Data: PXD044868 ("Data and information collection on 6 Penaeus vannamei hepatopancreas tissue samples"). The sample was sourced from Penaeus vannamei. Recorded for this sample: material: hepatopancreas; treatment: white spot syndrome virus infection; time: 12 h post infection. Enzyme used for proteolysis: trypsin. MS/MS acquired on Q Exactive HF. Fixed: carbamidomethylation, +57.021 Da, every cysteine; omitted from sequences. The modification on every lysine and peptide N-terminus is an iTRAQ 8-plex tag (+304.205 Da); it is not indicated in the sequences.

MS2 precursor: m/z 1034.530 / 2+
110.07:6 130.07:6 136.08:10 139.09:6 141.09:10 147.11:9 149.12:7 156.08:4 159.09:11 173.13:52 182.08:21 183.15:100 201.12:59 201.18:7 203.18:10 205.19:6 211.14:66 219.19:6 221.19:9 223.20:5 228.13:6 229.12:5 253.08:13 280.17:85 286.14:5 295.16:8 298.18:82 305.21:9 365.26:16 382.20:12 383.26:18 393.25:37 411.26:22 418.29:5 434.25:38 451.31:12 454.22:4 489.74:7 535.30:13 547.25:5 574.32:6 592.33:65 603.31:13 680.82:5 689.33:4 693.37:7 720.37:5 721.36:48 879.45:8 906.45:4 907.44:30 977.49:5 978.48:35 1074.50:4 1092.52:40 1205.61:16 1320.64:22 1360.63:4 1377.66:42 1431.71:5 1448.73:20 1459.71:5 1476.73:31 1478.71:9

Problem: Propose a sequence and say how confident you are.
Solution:
1) ETGEWANLDGVPISLY: 0.98

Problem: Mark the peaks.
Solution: y1 = 182.08, y2 = 295.16, y3 = 382.20, b1 = 434.25, b2 = 535.30, b4 = 721.36, b5 = 907.44, b6 = 978.48, b7 = 1092.52, b8 = 1205.61, b9 = 1320.64, b10 = 1377.66, b11 = 1476.73, b7-H2O = 1074.50, b10-NH3 = 1360.63, b11-NH3 = 1459.71, a4 = 693.37, a5 = 879.45, a11 = 1448.73, int PIS-H2O = 280.17, int LDG = 286.14, int PIS = 298.18, int PISL = 411.26, immonium Y = 136.08, immonium W = 159.09

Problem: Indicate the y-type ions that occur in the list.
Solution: y1, y2 and y3.